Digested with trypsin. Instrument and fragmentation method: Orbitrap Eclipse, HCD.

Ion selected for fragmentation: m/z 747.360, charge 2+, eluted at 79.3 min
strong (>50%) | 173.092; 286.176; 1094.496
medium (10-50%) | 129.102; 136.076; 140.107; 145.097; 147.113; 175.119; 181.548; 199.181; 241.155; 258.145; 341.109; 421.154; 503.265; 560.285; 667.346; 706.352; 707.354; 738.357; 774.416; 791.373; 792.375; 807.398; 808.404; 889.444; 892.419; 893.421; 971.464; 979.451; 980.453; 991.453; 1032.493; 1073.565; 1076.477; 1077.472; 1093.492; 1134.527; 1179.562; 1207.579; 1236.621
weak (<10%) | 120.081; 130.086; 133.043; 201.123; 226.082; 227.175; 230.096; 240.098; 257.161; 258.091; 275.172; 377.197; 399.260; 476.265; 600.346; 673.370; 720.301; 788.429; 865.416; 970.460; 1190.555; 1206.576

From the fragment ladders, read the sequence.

A neutral mass of 1492.705 Da follows from the precursor at m/z 747.360 with charge 2+.

y series, C-terminal residue first, counted from water plus a proton (19.018):
y1 147.113: +128.095 = K
y2 275.172: +128.059 = Q
y4 503.265: +228.093 = a gap that fits D + L/I, or E + V, or M + P, or N + N (order open)
y5 560.285: +57.020 = G
y6 673.370: +113.085 = L/I
y7 774.416: +101.046 = T
y8 889.444: +115.028 = D
y(n) 1073.565: +184.121 = a gap that fits A + L/I (order open)
y(n) 1236.621: +163.056 = Y
From the last y ion to the whole peptide (MH+): 257.09 = a gap that fits C(+57.02) + P, or E + Q (order open)

For the b series, read from the N-terminus and start from a proton (1.007):
b2 258.091: +257.084 = a gap that fits C(+57.02) + P, or E + Q (order open)
b3 421.154: +163.063 = Y
b5 720.301: +299.147 = a gap that fits L/I + W (order open)
b(n) 991.453: +271.152 = a stretch of undetermined residues

Combined: [257.084]Y[184.121]DTLG[228.093]QK. These steps give only the mass of each gap. L is written for L/I.

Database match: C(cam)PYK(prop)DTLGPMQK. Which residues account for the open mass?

C(cam)P weighs 257.083, for the gap of 257.084.
K(prop) weighs 184.121, for the gap of 184.121.
PM weighs 228.093, for the gap of 228.093.
The whole peptide comes to 1492.705 Da, against 1492.705 measured.

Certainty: 90%
Fragment assignments:
y5 560.285
y8 889.444
Y immonium 136.076
b3 421.154
y11 2+ 667.346
y9 1073.565
y1-H2O 129.102
y4 503.265
parent-H2O 2+ 738.357
y10 1236.621
y2-NH3 258.145
y7 774.416
b8 991.453
y1 147.113
b2 258.091
y2 275.172
y6 673.370
a1 133.043
a2 230.096
y2-H2O 257.161
b5 720.301
y1-NH3 130.086